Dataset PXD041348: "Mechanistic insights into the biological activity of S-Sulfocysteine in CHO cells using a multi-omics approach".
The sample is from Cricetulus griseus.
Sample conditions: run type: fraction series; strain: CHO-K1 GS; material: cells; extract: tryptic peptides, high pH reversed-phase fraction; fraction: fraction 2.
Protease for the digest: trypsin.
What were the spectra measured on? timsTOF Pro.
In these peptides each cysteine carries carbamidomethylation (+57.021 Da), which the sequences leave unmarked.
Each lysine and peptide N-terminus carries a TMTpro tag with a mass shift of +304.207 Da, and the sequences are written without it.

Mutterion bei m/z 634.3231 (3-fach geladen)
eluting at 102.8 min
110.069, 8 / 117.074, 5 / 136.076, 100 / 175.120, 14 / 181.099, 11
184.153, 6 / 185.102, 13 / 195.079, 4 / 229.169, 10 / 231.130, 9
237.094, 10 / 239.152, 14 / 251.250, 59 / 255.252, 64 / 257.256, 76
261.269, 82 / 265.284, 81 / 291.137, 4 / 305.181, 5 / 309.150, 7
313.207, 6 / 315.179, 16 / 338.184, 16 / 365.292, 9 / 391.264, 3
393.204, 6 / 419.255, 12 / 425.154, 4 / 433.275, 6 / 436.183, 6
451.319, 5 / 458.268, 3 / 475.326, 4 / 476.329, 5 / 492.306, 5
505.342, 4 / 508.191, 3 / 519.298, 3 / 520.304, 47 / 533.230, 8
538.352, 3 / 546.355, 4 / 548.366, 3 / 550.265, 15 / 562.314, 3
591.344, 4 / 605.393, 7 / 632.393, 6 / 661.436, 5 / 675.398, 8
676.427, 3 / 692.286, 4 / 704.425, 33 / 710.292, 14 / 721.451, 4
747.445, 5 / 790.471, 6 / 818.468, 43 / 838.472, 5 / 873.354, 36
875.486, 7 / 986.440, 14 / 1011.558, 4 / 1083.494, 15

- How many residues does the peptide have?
  Peptide length = 13 residues.

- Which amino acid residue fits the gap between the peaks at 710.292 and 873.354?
  The residue mass of tyrosine (Y) is 163.063, which matches the gap of 163.062.

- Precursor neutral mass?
  Mass (neutral) 1899.947 Da, computed as (m/z − 1.00728) × 3.

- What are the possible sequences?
  - NTLANPLYCPDYR, probability 99%

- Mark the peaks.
  136.08: Imm-Y | 175.12: y1 | 338.18: y2 | 391.26: a1 | 419.26: b1 | 436.18: y3-NH3 | 492.31: a2 | 520.30: b2 | 533.23: y4-NH3 | 550.27: y4 | 605.39: a3 | 676.43: a4 | 692.29: y5-H2O | 704.43: b4 | 710.29: y5 | 790.47: a5 | 818.47: b5 | 873.35: y6 | 986.44: y7 | 1083.49: y8

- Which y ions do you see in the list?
  y1, y2, y4, y5, y6, y7 and y8.

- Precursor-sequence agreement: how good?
  The m/z should be 634.3231 in theory, so the error is +0.1 ppm.